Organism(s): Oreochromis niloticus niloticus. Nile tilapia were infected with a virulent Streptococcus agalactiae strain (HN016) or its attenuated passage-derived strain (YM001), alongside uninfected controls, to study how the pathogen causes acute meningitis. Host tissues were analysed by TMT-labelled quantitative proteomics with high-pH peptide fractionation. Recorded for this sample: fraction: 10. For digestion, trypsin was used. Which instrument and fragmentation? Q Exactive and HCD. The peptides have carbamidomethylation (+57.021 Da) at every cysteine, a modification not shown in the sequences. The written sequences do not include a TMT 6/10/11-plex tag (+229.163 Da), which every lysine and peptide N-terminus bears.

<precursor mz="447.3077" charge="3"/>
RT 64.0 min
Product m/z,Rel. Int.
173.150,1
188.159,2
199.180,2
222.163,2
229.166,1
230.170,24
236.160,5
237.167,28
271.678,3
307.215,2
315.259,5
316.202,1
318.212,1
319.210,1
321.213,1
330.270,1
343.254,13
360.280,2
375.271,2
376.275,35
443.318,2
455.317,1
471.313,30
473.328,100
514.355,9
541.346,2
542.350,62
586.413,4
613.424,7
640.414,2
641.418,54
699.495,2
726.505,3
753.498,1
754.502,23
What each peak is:
376.28: y1
473.33: y2
237.17: y2 2+
586.41: y3
699.50: y4
343.25: b1
471.31: b2
542.35: b3
641.42: b4
754.50: b5
455.32: y2-H2O
315.26: a1
443.32: a2
514.36: a3
613.42: a4
726.51: a5
230.17: whole tag
Top candidate: IQAVLLPK
Confidence: very strong
PTMs: only the fixed ones | Calculated monoisotopic mass: 1338.9005 Da | Matched intensity: 92% | Backbone bonds with an ion: 7 of 7 | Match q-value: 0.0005 | Termini: one end was not made by the enzyme | Order taken from the database: none